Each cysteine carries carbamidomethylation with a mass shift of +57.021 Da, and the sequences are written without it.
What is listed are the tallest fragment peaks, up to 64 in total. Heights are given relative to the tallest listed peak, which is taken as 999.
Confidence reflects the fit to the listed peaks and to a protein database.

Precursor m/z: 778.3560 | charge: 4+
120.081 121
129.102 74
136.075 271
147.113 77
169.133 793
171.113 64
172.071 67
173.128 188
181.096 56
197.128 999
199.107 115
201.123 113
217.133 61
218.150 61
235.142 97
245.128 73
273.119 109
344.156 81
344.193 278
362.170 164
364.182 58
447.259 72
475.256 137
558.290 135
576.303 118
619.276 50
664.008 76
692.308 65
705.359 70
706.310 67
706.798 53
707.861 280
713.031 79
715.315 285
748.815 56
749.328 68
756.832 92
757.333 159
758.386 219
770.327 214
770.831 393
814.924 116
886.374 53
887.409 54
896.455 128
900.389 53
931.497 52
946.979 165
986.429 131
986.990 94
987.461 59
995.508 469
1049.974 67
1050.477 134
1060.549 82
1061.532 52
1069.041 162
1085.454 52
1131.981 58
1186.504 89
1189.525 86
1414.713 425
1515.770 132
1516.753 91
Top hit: SIYVGNVDYGATAEELEQ[+0.9840]HFHGCGSVNR, fair, 70% or SIYVGNVDYGATAEELEQHFHGCGSVNR via the M+1 peak, speculative, 10%
Measured neutral mass: 3109.395 Da
Fragment annotation (best match): 136.075 Y immonium, 173.128 a2, 475.256 y4, 1050.477 y19(2+), 986.429 y17(2+), 120.081 F immonium, 201.123 b2, 1189.525 y21(2+), 749.328 y7, 692.308 y6, 364.182 b3, 1131.981 y20(2+), 900.389 y15(2+), 886.374 y8

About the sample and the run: The analysed material came from Dreissena rostriformis bugensis. Conditions of this sample: material: digestive gland. The digesting enzyme was trypsin. Mass spectrometer used: Q Exactive HF-X.